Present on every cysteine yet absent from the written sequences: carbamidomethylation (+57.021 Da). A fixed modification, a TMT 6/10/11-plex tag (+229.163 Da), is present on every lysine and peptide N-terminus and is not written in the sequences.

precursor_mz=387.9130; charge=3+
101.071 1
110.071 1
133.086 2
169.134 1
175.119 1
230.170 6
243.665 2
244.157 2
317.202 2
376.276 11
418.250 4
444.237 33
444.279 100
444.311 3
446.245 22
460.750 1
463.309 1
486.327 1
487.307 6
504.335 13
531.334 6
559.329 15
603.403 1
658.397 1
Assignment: SELVAGK - 0.98
Chemical formula: C46[13C]8H94N10[15N]2O15 | Theoretical neutral mass: 1160.7171 Da | Precursor error: +0.1 ppm | Share of listed intensity explained: 38% | Bond coverage: 5 of 6 | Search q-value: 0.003 | Order taken from the database: A5-G6
Ions assigned: intact tag (230.17) | y3-NH3++ (244.16) | b1 (317.20) | y1 (376.28) | a2 (418.25) | b2 (446.25) | y3-H2O (486.33) | y3-NH3 (487.31) | y3 (504.34) | a3 (531.33) | b3 (559.33) | y4 (603.40) | b4 (658.40)

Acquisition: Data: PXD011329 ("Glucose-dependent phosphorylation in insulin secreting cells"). The sample material stems from Rattus norvegicus. The sample: strain: INS-1E; material: cell lysate; medium: Krebs-Ringer bicarbonate HEPES buffer; multiplexed conditions: high glucose 16.7 mM and low glucose 2.5 mM at 5, 30 and 60 min. The protein sample was treated with trypsin for digestion. Instrument for these spectra: LTQ Orbitrap Elite.